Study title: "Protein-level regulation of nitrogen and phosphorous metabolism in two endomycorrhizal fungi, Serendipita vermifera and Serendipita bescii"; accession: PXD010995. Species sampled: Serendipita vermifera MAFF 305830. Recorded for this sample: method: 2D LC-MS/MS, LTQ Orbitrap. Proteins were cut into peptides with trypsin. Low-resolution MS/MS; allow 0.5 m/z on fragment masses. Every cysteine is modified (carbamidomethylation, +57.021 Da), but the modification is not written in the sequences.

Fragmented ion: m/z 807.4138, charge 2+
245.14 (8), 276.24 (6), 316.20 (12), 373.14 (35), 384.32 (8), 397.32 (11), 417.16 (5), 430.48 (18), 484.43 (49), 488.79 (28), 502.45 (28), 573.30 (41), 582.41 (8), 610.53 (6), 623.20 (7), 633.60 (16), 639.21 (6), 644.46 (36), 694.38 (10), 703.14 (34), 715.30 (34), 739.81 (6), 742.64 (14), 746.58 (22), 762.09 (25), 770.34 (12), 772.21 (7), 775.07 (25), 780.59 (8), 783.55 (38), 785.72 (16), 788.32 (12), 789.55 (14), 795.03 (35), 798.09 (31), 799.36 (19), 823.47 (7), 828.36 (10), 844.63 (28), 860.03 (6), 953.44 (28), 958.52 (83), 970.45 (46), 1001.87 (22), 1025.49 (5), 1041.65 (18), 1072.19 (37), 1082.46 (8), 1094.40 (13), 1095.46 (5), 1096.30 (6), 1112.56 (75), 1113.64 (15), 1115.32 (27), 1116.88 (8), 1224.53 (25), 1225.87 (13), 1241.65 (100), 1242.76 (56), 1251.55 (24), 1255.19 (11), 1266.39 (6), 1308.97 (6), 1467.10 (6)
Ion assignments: [(276.24, "y2"), (373.14, "y3"), (502.45, "y4"), (573.30, "y5"), (644.46, "y6"), (715.30, "y7"), (844.63, "y8"), (958.52, "y9"), (770.34, "b7"), (970.45, "b9"), (1041.65, "b10"), (1112.56, "b11"), (1241.65, "b12"), (639.21, "b6-NH3"), (953.44, "b9-NH3"), (1224.53, "b12-NH3"), (798.09, "parent-H2O++"), (1113.64, "b11 M+1"), (1242.76, "b12 M+1")]
Best candidate: NPFALLNEAAAEPEK (confidence 99%)
Modifications: none | Calculated monoisotopic mass: 1612.8097 Da | Mass error: +2.1 ppm | Matched intensity: 51% | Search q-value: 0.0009 | Source protein: Hyaluronan/mRNA-binding protein domain-containing protein (M408DRAFT_297738, A0A0C3APM0) | Location: 7-21 | Precursor neutral mass: 1612.813 Da